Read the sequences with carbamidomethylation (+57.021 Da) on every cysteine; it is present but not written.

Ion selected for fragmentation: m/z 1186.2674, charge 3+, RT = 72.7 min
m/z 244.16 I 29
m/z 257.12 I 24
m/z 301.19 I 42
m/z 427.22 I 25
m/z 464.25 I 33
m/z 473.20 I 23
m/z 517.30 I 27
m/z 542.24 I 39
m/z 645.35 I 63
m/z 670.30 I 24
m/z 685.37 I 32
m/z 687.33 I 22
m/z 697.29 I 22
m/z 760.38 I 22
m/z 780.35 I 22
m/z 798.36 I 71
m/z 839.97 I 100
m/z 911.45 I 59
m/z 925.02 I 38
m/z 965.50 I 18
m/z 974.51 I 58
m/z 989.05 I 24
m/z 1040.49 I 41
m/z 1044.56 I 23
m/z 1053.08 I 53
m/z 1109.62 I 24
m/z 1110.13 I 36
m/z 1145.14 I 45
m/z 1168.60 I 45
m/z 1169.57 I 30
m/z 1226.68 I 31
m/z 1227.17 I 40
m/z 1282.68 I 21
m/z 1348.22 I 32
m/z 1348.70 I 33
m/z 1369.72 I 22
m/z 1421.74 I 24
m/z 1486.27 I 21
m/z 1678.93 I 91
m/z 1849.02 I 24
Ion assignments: 244.16 is y2 +PK, 301.19 is y3 +G, 464.25 is y4 +Y, 965.50 is y8, 1369.72 is y11 +TFR, 685.37 is y11^2, 1678.93 is y14 +PLV, 839.97 is y14^2, 1849.02 is y16 +GL, 925.02 is y16^2, 989.05 is y17^2 +Q, 1053.08 is y18^2 +Q, 1109.62 is y19^2 +I, 1145.14 is y20^2 +A, 1226.68 is y21^2 +Y, 1348.22 is y23^2 +DQ, 1421.74 is y24^2 +F, 473.20 is b5, 1044.56 is y18-NH3^2, 697.29 is b7-H2O, 257.12 is internal QQ, 1110.13 is y19^2+i
Match: ESAGQNQFDQYAIQQGLPLVTFRPQYIYGPK, probability 99%
Theoretical neutral mass: 3555.7787 Da
Bonds covered: 15 of 30
Protein: NAD-dependent epimerase/dehydratase domain-containing protein (PTTT1_LOCUS5212, A0A8J9S034)
Location: 184-214
Organism: Phaeodactylum tricornutum
Measured neutral mass: 3555.780 Da

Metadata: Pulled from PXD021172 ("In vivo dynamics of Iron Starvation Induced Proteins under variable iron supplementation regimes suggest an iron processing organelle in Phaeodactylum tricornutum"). The sample was sourced from Phaeodactylum tricornutum. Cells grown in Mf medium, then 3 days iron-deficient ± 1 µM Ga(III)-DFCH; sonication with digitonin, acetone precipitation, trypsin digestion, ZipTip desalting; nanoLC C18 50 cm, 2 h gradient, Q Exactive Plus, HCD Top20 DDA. Experimental condition: material: cells. Digestion of the proteins employed trypsin. The instrument used was Q Exactive Plus.